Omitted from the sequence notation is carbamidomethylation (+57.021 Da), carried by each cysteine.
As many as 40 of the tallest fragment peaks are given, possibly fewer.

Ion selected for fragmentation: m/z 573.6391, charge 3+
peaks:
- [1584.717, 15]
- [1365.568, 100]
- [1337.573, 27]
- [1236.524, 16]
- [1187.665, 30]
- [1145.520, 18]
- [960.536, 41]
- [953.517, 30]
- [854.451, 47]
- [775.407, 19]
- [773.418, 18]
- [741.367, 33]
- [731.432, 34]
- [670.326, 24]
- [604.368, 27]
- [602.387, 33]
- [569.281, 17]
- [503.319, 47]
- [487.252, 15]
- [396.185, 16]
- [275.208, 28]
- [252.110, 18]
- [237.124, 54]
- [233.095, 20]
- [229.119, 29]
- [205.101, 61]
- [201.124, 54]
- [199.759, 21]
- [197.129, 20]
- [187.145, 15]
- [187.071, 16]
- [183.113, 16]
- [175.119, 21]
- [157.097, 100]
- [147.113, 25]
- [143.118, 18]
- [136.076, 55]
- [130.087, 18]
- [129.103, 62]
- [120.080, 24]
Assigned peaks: 136.076 imm. Y | 175.119 y1 | 237.124 a2 | 569.281 y5 | 670.326 y6 | 741.367 y7 | 854.451 y8 | 953.517 y9 | 960.536 b9-H2O
Rank 1: TYTSLTVVLATGAEHR
Confidence: 90%
Calculated mass: 1717.8999 Da
Precursor error: -2.6 ppm
Backbone bonds with an ion: 6 of 15
Protein: Thioredoxin reductase (trxB, A0A0B7GWQ5)
Residues: 101-116
Measured neutral mass: 1717.895 Da
Order not fixed by the main ion series: T1-V7, G12-H15

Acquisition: Cell pellets lysed in SDS/DTT with heating and sonication, FASP digestion with trypsin, desalted; nanoLC on a 50 cm C18 column with a 90 min gradient; Q Exactive data-dependent top-10 HCD. Experimental condition: organism: Treponema phagedenis; material: cell pellet. Digestion protease: trypsin. These spectra were measured on Q Exactive.